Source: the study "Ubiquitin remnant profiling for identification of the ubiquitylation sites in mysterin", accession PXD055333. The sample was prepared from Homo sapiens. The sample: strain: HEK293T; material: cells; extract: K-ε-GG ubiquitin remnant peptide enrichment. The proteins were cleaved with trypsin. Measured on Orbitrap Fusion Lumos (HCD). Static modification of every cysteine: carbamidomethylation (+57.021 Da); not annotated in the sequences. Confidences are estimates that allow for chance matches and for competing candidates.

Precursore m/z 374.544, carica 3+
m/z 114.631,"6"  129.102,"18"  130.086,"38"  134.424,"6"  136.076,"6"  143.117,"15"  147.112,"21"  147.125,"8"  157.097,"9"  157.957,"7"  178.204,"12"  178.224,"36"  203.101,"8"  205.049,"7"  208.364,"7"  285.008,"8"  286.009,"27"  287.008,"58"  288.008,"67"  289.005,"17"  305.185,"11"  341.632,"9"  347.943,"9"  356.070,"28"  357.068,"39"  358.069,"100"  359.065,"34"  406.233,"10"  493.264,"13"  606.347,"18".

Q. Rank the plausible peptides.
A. TTAK[GG]LSTSAK [0.99]

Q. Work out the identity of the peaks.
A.
* 129.10 = y(1)-H2O
* 130.09 = y(1)-NH3
* 147.11 = y(1)
* 203.10 = b(2)
* 305.19 = y(3)
* 406.23 = y(4)
* 493.26 = y(5)
* 606.35 = y(6)

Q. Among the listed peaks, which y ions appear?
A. y1, y3, y4, y5 and y6.

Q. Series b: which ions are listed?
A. b2.

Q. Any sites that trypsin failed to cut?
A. Zero missed sites.